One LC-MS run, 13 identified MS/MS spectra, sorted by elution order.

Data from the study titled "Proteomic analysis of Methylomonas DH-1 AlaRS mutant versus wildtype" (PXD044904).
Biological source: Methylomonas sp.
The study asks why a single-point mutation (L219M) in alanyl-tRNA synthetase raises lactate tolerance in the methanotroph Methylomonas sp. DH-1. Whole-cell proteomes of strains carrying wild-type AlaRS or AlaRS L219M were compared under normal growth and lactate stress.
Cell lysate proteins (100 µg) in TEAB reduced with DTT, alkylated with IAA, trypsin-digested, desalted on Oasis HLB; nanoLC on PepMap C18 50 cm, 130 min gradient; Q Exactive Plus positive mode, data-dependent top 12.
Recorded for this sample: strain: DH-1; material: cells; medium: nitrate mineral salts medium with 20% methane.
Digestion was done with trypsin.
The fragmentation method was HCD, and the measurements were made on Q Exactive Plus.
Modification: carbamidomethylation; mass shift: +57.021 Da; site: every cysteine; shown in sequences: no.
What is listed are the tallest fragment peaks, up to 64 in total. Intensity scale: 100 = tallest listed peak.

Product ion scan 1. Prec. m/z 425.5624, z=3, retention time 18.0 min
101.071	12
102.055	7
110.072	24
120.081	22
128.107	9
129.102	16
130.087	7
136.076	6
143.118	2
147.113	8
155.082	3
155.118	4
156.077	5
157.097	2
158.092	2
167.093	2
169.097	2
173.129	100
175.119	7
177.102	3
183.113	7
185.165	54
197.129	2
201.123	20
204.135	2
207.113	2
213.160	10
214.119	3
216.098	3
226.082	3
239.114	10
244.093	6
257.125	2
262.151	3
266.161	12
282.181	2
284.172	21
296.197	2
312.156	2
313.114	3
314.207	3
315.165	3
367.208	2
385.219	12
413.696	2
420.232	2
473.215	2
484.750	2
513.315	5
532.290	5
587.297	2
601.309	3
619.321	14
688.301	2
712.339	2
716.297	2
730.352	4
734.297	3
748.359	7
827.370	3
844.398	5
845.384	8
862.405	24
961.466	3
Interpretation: LVTVNESFTHK, very high
Fragment ions:
173.129	int. VT-CO
185.165	a2
110.072	immonium H
862.405	y7
120.081	immonium F
284.172	y2
201.123	int. VT
129.102	y1-H2O
619.321	y5
266.161	y2-H2O
385.219	y3
213.160	b2
239.114	int. TH
845.384	y7-NH3
147.113	y1
183.113	int. VT-H2O
102.055	immonium E
130.087	y1-NH3
748.359	y6
244.093	int. NE
532.290	y4
844.398	y7-H2O
730.352	y6-H2O
216.098	int. NE-CO
226.082	int. NE-H2O
601.309	y5-H2O
214.119	int. VN
314.207	b3
315.165	int. TVN
961.466	y8
296.197	b3-H2O
367.208	y3-H2O
473.215	int. SFTH

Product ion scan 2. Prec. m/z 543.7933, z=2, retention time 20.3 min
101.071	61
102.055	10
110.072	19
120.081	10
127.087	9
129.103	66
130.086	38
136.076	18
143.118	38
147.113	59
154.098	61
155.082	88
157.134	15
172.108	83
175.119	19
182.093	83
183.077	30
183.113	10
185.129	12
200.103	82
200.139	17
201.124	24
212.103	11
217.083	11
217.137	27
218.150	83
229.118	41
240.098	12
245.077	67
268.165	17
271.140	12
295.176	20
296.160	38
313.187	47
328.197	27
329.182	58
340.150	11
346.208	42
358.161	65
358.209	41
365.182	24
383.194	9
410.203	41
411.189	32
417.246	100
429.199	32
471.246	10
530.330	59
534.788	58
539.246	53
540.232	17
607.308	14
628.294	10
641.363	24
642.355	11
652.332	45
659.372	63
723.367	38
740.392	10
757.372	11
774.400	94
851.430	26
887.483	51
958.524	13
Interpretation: QALDELAQAK, very high
Fragment ions:
417.246	y4
774.400	y7
218.150	y2
172.108	a2
182.093	b2-H2O
200.103	b2
245.077	int. DE
129.103	y1-H2O
358.161	int. LDE
659.372	y6
101.071	a1
147.113	y1
530.330	y5
329.182	y3-NH3
534.788	p-H2O++
539.246	b5-H2O
887.483	y8
313.187	b3
652.332	b6-H2O
346.208	y3
410.203	b4-H2O
229.118	int. LD
130.086	y1-NH3
723.367	b7-H2O
296.160	b3-NH3
411.189	b4-NH3
429.199	int. ALDE
183.077	b2-NH3
328.197	y3-H2O
851.430	b8-H2O
641.363	y6-H2O
201.124	y2-NH3
295.176	b3-H2O
540.232	b5-NH3
200.139	y2-H2O
157.134	int. AL-CO
958.524	y9
271.140	int. AQA
185.129	int. AL
340.150	int. LDE-H2O
217.083	int. DE-CO
757.372	y7-NH3
102.055	immonium E
471.246	y9-NH3++

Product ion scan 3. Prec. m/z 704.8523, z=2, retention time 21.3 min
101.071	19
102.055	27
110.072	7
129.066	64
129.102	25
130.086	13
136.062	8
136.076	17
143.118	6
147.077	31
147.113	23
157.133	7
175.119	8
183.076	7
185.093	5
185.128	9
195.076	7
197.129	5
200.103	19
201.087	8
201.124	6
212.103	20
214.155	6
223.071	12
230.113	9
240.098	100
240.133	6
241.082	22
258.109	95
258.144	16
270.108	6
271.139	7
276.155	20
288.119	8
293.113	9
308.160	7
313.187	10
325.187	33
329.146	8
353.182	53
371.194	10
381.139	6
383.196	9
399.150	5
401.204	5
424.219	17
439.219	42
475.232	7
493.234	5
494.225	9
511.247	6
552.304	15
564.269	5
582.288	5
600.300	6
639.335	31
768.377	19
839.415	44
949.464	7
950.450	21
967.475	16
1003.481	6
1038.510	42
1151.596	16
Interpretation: EQIAQAESLYEK, very high
Fragment ions:
240.098	b2-H2O
258.109	b2
353.182	b3-H2O
839.415	y7
1038.510	y9
439.219	y3
639.335	y5
102.055	a1
129.102	y1-H2O
147.113	y1
241.082	b2-NH3
950.450	y8-NH3
276.155	y2
768.377	y6
200.103	int. AQ
101.071	immonium Q
136.076	immonium Y
424.219	b4-H2O
258.144	y2-H2O
1151.596	y10
967.475	y8
552.304	y4
130.086	y1-NH3
371.194	b3
313.187	int. QIA
185.128	int. IA
293.113	int. YE
230.113	a2
329.146	int. QAE
288.119	int. AES
201.087	int. AE
475.232	y8-H2O++
949.464	y8-H2O
157.133	int. IA-CO
271.139	int. AQA
183.076	int. AE-H2O
270.108	int. AES-H2O
201.124	int. SL
511.247	y9-NH3++
401.204	int. AESL

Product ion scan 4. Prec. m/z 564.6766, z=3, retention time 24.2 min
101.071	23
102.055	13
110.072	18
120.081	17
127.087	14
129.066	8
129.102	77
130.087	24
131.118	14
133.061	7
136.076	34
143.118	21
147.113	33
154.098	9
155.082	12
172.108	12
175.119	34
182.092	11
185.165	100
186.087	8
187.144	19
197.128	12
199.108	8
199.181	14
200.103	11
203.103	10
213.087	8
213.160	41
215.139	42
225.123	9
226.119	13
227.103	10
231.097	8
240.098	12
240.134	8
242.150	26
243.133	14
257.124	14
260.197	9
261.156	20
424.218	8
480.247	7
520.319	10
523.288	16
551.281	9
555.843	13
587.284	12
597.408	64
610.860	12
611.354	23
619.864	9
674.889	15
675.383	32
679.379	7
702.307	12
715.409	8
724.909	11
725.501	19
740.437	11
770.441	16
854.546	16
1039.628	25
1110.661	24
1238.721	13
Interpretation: VILQQAGQEKPVLLR, very high
Fragment ions:
185.165	a2
597.408	y5
213.160	b2
175.119	y1
675.383	y12-NH3++
1039.628	y9
1110.661	y10
101.071	immonium Q
611.354	y11-NH3++
725.501	y6
854.546	y7
674.889	y12-H2O++
257.124	int. QAG
102.055	immonium E
1238.721	y11
610.860	y11-H2O++
740.437	y13++
520.319	y9++
619.864	y11++

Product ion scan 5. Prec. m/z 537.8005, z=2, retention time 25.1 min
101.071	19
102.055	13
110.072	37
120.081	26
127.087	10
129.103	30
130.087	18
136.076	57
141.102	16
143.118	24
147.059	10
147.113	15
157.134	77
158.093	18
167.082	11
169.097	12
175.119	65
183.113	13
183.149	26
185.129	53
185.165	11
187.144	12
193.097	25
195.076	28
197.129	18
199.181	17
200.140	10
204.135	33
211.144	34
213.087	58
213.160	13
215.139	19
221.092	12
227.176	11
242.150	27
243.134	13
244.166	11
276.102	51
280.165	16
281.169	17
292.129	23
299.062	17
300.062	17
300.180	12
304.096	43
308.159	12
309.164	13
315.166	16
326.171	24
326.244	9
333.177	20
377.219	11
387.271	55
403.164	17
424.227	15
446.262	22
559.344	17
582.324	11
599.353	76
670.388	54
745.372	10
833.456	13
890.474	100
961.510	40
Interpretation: LAGYAPDLVR, very high
Fragment ions:
890.474	y8
157.134	a2
599.353	y5
175.119	y1
213.087	int. PD
136.076	immonium Y
387.271	y3
670.388	y6
185.129	b2
961.510	y9
242.150	b3
193.097	int. GY-CO
326.171	int. PDL
292.129	int. AGY
158.093	y1-NH3
141.102	int. AP-CO
213.160	int. LV
833.456	y7
221.092	int. GY
300.180	y5++
169.097	int. AP
185.165	int. LV-CO
582.324	y5-NH3

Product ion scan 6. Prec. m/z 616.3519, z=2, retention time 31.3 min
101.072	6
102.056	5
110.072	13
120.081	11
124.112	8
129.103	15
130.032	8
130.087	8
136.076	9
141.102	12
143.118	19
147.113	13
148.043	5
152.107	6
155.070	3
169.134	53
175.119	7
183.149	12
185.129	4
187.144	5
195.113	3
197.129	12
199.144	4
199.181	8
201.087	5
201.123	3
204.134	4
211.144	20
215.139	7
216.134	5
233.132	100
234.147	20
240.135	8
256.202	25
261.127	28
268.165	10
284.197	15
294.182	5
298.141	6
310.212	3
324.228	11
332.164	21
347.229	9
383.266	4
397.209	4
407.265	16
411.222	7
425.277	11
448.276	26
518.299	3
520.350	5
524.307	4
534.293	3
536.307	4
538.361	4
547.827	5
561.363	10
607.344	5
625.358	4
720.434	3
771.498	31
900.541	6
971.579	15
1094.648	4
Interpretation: M[+15.9949]IAEPLITLSK, very high
Fragment ions:
233.132	a2
771.498	y7
261.127	b2
448.276	y4
332.164	b3
211.144	int. PL
234.147	y2
971.579	y9
129.103	y1-H2O
147.113	y1
183.149	int. PL-CO
197.129	b2-CH4SO
324.228	int. PLI
425.277	int. PLIT
268.165	b3-CH4SO
561.363	y5
347.229	y3
130.087	y1-NH3
411.222	int. IAEP
215.139	int. IT
900.541	y8
298.141	int. AEP
607.344	p-H2O++
216.134	y2-H2O
201.087	int. AE
187.144	int. IT-CO
102.056	immonium E
397.209	b4-CH4SO
538.361	int. PLITL
185.129	int. IA
720.434	b7-CH4SO
201.123	int. LS

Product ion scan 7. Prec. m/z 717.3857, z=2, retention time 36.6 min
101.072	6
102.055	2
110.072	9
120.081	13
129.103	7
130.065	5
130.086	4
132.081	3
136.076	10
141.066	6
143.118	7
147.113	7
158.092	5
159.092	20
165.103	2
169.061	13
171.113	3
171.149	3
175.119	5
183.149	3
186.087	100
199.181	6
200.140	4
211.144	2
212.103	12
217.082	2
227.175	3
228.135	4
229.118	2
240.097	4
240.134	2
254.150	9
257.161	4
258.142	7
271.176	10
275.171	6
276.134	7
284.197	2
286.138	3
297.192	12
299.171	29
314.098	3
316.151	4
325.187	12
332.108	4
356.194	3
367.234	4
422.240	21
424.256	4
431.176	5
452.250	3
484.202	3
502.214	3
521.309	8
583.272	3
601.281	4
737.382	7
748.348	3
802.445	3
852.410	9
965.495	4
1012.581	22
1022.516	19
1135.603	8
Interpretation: ANILGIDSEVFQK, very high
Fragment ions:
186.087	b2
299.171	b3
422.240	y3
1022.516	y9
120.081	immonium F
169.061	b2-NH3
271.176	a3
852.410	y7
521.309	y4
1135.603	y10
129.103	y1-H2O
143.118	int. LG-CO
258.142	y2-NH3
737.382	y6
276.134	int. FQ
147.113	y1
101.072	immonium Q
199.181	int. IL-CO
275.171	y2
431.176	int. DSEV
158.092	a2
257.161	y2-H2O
332.108	int. DSE
200.140	int. NI-CO
316.151	int. IDS
130.086	y1-NH3
965.495	y8
228.135	int. NI
314.098	int. DSE-H2O
227.175	int. IL
171.113	int. LG
452.250	b5-NH3
286.138	int. GID
217.082	int. SE
102.055	immonium E
229.118	int. ID
284.197	int. ILG

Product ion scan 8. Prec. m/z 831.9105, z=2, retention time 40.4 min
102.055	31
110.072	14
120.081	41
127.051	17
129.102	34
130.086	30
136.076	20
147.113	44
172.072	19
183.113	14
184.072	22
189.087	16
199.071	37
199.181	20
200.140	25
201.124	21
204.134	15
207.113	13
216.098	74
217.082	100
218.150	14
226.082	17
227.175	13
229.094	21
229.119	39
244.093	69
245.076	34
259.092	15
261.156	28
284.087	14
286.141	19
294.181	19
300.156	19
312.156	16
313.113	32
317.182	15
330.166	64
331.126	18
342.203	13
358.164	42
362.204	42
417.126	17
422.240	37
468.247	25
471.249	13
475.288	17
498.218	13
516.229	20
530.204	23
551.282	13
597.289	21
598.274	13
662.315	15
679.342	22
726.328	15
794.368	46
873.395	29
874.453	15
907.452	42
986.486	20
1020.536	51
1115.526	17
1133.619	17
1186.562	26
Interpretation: GDIDEILIDQEGAFK, very high
Fragment ions:
1020.536	y9
794.368	y7
147.113	y1
907.452	y8
358.164	int. IDE
120.081	immonium F
422.240	y4
129.102	y1-H2O
102.055	immonium E
130.086	y1-NH3
530.204	b5
679.342	y6
286.141	b3
294.181	y2
1133.619	y10
662.315	y6-NH3
471.249	int. IDEI
342.203	int. LID
551.282	y5

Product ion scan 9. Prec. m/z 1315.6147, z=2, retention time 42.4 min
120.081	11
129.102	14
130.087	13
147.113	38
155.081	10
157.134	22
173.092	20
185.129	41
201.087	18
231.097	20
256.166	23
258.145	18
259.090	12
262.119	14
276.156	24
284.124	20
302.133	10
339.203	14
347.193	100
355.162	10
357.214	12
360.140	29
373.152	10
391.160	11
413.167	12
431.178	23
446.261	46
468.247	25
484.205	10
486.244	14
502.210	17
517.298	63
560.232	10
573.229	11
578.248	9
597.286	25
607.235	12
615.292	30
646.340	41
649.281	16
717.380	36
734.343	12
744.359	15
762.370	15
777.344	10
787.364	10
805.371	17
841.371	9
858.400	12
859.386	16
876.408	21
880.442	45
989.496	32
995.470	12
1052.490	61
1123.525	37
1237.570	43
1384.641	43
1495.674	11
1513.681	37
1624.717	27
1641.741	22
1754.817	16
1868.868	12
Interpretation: AIATEEFNLQEFNAGDYAEAVAEK, very high
Fragment ions:
347.193	y3
517.298	y5
1052.490	y10
446.261	y4
880.442	y8
1237.570	y12
1384.641	y13
185.129	b2
646.340	y6
147.113	y1
1513.681	y14
1123.525	y11
717.380	y7
989.496	b9
360.140	int. TEE
1624.717	y15-NH3
597.286	b6-H2O
468.247	b5-H2O
276.156	y2
431.178	int. ATEE
256.166	b3
157.134	a2
1641.741	y15
876.408	b8
173.092	int. AT
231.097	int. TE
284.124	int. ATE-H2O
201.087	int. AE
258.145	y2-H2O
859.386	b8-NH3
1754.817	y16
762.370	b7
744.359	b7-H2O
129.102	y1-H2O
262.119	int. FN
339.203	b4-H2O
130.087	y1-NH3
995.470	y9
357.214	b4
858.400	b8-H2O
259.090	int. EE
1868.868	y17
120.081	immonium F
1495.674	y14-H2O
391.160	int. EFN
155.081	int. AT-H2O
302.133	int. ATE
373.152	int. EFN-H2O

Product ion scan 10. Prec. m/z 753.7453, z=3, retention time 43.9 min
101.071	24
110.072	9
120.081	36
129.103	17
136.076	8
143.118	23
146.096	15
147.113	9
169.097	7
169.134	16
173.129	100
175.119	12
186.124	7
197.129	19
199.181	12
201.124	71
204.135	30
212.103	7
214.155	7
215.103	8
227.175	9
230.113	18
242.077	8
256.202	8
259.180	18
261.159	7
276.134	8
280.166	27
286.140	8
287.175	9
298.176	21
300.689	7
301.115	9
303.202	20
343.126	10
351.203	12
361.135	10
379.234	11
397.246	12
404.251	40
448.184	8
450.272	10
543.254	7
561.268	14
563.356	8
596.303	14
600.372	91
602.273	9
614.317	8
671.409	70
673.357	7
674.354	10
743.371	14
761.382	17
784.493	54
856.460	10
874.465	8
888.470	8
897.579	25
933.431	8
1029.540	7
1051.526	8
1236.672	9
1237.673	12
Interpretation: TVIGDGAFIGSDTQLIAPVTVGK, very high
Fragment ions:
173.129	a2
600.372	y6
201.124	b2
671.409	y7
784.493	y8
404.251	y4
120.081	immonium F
204.135	y2
280.166	int. PVT-H2O
897.579	y9
101.071	immonium Q
298.176	int. PVT
303.202	y3
197.129	int. PV
230.113	int. TQ
129.103	y1-H2O
761.382	b8
169.134	int. PV-CO
596.303	b7-H2O
743.371	b8-H2O
397.246	int. PVTV
199.181	int. LI-CO
361.135	int. GSDT
856.460	b9-H2O
147.113	y1
227.175	int. LI
301.115	int. GDGA
276.134	int. GAF
874.465	b9
286.140	int. IGD
614.317	b7
300.689	y6++
212.103	int. TQ-H2O
169.097	int. AP
186.124	y2-H2O
261.159	int. FI

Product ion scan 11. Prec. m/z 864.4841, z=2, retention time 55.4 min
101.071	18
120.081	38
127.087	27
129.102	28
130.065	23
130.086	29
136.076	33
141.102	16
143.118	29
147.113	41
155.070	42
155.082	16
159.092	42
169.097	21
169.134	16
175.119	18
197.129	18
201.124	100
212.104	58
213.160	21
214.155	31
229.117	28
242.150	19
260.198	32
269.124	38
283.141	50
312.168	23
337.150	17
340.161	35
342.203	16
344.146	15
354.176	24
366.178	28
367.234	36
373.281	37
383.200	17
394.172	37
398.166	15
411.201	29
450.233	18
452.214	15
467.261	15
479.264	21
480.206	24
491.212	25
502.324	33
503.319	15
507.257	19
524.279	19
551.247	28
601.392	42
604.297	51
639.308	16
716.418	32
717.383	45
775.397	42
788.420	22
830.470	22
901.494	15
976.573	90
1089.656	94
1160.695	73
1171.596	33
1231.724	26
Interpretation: DIGPNAALIFDVELIK, very high
Fragment ions:
201.124	a2
1089.656	y9
976.573	y8
1160.695	y10
283.141	int. PNA
601.392	y5
147.113	y1
269.124	int. GPN
120.081	immonium F
373.281	y3
340.161	int. GPNA
502.324	y4
716.418	y6
260.198	y2
130.086	y1-NH3
129.102	y1-H2O
229.117	b2
551.247	b6-NH3
1231.724	y11
491.212	int. FDVE
480.206	b5-NH3
354.176	int. PNAA
342.203	int. VEL
639.308	b7
467.261	int. PNAAL
344.146	int. DVE

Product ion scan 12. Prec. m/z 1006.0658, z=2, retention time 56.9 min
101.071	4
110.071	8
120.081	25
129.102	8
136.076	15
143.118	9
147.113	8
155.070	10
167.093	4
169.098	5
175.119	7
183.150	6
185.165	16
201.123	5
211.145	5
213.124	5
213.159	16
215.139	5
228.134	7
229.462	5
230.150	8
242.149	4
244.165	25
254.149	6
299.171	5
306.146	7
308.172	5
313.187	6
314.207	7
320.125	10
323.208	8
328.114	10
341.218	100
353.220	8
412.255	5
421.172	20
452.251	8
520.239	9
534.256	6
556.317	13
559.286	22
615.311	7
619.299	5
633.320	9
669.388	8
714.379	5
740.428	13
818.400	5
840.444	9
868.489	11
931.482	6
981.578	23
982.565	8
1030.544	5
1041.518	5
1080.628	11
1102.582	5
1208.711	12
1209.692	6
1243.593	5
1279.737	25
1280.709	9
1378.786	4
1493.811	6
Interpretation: VLTGFDVAQVLQALSQPPK, very high
Fragment ions:
341.218	y3
244.165	y2
120.081	immonium F
1279.737	y12
981.578	y9
421.172	int. TGFD
213.159	b2
185.165	a2
556.317	y5
740.428	y7
1208.711	y11
868.489	y8
1080.628	y10
320.125	int. GFD
633.320	b6
840.444	y16-H2O++
452.251	y4-NH3
147.113	y1
669.388	y6
129.102	y1-H2O
323.208	y3-H2O
353.220	b4-H2O
306.146	int. TGF
228.134	int. QV
314.207	b3
615.311	b6-H2O
931.482	b9
1493.811	y14
313.187	int. LQA
1030.544	b10
299.171	int. VAQ
215.139	int. LT
412.255	int. AQVL
201.123	int. LS
714.379	b7-H2O
242.149	int. LQ
101.071	immonium Q
1378.786	y13

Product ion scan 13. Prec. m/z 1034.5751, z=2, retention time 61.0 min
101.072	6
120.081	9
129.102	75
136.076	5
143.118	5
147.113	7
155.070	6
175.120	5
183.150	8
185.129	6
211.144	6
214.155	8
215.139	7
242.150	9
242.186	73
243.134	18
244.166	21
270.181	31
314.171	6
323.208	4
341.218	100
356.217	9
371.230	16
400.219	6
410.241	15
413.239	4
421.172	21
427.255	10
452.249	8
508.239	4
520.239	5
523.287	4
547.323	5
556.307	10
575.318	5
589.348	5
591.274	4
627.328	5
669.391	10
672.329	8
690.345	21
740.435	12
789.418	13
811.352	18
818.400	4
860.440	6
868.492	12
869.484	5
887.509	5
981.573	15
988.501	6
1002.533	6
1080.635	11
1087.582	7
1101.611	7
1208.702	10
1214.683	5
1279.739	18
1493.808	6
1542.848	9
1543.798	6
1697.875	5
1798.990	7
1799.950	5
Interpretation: LEIAVAEQIVDQAVETIVK, high
Fragment ions:
129.102	y1-H2O
243.134	b2
427.255	b4
356.217	b3
1542.848	y14
215.139	a2
1101.611	y10
147.113	y1
101.072	immonium Q
1002.533	y9
589.348	y5
887.509	y8
1214.683	y11